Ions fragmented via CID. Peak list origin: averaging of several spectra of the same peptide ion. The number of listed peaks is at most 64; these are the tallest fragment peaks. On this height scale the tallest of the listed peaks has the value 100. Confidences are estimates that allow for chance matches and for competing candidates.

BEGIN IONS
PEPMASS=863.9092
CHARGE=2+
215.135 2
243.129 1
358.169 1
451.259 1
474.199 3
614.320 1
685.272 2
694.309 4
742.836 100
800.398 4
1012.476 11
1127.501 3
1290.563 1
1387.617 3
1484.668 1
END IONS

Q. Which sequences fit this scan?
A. ELPPYDPDWYYIR
Match probability: 0.99

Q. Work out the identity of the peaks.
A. [(742.836, "y11++"), (1012.476, "y7"), (694.309, "y10++"), (800.398, "y5"), (1387.617, "y10"), (1127.501, "y8"), (685.272, "int. PPYDPD"), (215.135, "a2"), (614.320, "y4"), (243.129, "b2"), (1290.563, "y9"), (1484.668, "y11"), (358.169, "int. PPY"), (451.259, "y3")]